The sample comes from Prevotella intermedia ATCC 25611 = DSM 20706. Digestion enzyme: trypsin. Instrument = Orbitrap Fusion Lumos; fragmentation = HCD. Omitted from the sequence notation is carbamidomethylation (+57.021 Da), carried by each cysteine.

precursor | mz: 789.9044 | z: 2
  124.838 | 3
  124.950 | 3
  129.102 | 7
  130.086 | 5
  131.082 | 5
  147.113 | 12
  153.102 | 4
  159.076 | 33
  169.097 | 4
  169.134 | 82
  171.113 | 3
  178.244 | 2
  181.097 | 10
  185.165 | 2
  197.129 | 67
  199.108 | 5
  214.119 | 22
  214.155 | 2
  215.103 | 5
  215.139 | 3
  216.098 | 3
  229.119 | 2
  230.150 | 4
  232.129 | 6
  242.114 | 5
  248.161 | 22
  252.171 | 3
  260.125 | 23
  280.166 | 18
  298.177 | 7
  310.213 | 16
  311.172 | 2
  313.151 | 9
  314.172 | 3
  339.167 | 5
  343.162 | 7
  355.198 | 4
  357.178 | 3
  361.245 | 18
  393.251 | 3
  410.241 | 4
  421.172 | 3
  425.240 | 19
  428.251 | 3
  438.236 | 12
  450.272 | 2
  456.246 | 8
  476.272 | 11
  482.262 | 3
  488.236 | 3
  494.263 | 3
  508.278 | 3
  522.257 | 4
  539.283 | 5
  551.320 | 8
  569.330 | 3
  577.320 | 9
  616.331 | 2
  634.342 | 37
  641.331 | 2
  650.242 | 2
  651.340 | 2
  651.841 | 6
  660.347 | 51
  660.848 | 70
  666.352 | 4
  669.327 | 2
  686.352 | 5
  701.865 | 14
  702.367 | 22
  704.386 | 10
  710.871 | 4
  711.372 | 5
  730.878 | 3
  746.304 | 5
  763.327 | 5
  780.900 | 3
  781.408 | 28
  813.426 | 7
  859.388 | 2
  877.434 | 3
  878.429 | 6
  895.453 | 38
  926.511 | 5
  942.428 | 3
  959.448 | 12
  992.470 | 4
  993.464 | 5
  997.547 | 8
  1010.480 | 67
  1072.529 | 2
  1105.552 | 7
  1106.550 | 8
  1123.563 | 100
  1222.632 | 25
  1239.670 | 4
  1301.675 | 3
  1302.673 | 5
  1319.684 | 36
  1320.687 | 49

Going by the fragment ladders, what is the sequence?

The precursor ion at m/z 789.9044 carries charge 2+, so its neutral mass is 1577.794 Da.

y series, read from the C-terminus, beginning at water plus a proton (19.018):
y1 147.113: +128.095 = K
y2 248.161: +101.048 = T
y3 361.245: +113.084 = L/I
y4 476.272: +115.027 = D
y5 577.320: +101.048 = T
y6 634.342: +57.022 = G
y7 781.408: +147.066 = F
y8 895.453: +114.045 = N
y9 1010.480: +115.027 = D
y10 1123.563: +113.083 = L/I
y11 1222.632: +99.069 = V
y12 1319.684: +97.052 = P
MH+ exceeds the last y ion by 259.12, corresponding to possibly C(+57.02) + V, or K + M, or M + Q (order not shown)

Start at 1.007 (a proton) and follow the b series from the N-terminus:
b2 159.076: +158.069 = possibly A + S, or G + T (order not shown)
b3 260.125: +101.049 = T
b4 357.178: +97.053 = P
b5 456.246: +99.068 = V
b6 569.330: +113.084 = L/I

These singly charged ions give only part of the sequence: [158.069 Da]TPVLDNFGTDLTK. I and L are not distinguished.

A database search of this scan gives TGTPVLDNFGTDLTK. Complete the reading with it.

- TG: calculated 158.069, observed 158.069
The whole peptide comes to 1577.794 Da, against 1577.794 measured.

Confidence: confident
Fragment matches: 1123.563 = y10; 169.134 = int(PV-CO); 660.848 = y12^2+ iso1; 1010.480 = y9; 197.129 = int(PV); 660.347 = y12^2+; 1320.687 = y12 iso1; 895.453 = y8; 634.342 = y6; 1319.684 = y12; 159.076 = b2; 781.408 = y7; 1222.632 = y11; 260.125 = b3; 248.161 = y2; 702.367 = y13-H2O^2+ iso1; 425.240 = int(PVLD); 361.245 = y3; 280.166 = int(TPV-H2O); 310.213 = int(PVL); 701.865 = y13-H2O^2+; 147.113 = y1; 438.236 = b5-H2O; 476.272 = y4; 181.097 = int(TP-H2O); 577.320 = y5; 1106.550 = y10-H2O iso1; 456.246 = b5; 551.320 = b6-H2O; 298.177 = int(TPV); 129.102 = y1-H2O; 1105.552 = y10-H2O; 343.162 = int(LDN); 232.129 = a3; 878.429 = y8-NH3; 130.086 = y1-NH3; 711.372 = y13^2+ iso1; 339.167 = b4-H2O; 686.352 = int(PVLDNF); 242.114 = b3-H2O; 199.108 = int(TP); 131.082 = a2; 539.283 = int(PVLDN); 230.150 = y2-H2O; 666.352 = b7-H2O; 992.470 = y9-H2O; 710.871 = y13^2+; 355.198 = int(GTPV); 428.251 = a5; 357.178 = b4; 171.113 = int(TP-CO); 421.172 = int(FGTD); 780.900 = parent-H2O^2+; 215.139 = int(LT); 569.330 = b6; 1301.675 = y12-H2O; 616.331 = y6-H2O; 229.119 = int(LD); 651.340 = y12-H2O^2+